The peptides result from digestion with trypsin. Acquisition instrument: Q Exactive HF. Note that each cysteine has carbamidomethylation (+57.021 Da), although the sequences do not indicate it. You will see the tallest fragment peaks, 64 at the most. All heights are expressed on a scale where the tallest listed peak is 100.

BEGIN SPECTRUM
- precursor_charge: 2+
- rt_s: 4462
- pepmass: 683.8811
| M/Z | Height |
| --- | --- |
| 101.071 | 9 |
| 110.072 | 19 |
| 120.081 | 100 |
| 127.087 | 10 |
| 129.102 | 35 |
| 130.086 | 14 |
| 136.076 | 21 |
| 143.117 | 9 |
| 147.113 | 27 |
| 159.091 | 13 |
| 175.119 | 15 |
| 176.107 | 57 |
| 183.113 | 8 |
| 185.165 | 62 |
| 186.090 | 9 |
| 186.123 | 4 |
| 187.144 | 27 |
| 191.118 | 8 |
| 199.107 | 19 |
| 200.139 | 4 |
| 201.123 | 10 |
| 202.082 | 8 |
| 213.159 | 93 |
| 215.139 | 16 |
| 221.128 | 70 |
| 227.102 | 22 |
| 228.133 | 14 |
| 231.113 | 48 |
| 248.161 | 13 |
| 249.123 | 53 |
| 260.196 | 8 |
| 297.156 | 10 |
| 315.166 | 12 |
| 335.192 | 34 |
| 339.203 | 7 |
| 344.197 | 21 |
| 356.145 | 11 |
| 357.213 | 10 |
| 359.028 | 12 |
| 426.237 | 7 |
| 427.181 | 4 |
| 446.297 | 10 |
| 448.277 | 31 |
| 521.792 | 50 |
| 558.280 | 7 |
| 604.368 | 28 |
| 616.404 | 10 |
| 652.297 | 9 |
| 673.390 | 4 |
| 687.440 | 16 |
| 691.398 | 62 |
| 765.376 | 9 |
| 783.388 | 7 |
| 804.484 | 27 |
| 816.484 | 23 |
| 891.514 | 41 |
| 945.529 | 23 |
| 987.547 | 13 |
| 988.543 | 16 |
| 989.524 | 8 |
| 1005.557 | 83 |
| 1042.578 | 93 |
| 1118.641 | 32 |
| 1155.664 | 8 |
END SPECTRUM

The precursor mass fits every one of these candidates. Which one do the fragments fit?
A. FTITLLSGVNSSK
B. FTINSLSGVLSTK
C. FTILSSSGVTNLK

FTINSLSGVLSTK (B).

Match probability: 0.99
Matched peaks: 147.113 is y1, 248.161 is y2, 335.192 is y3, 448.277 is y4, 604.368 is y6, 691.398 is y7, 804.484 is y8, 891.514 is y9, 1005.557 is y10, 1118.641 is y11, 249.123 is b2, 129.102 is y1-H2O, 130.086 is y1-NH3, 673.390 is y7-H2O, 987.547 is y10-H2O, 231.113 is b2-H2O, 344.197 is b3-H2O, 221.128 is a2, 183.113 is SL-H2O internal, 187.144 is TI-CO internal, 200.139 is IN-CO internal, 201.123 is SL internal, 202.082 is NS internal, 215.139 is TI internal, 228.133 is IN internal, 297.156 is INS-H2O internal, 315.166 is INS internal, 357.213 is LSGV internal, 120.081 is imm. F, 988.543 is y10-H2O iso1
Likely also present: VLIPEEAGLSVLK, 2+, precursor 684.41. Ions: 213.159 is b2, 260.196 is y2, 446.297 is y4, 616.404 is y6, 687.440 is y7, 816.484 is y8, 945.529 is y9, 1042.578 is y10, 1155.664 is y11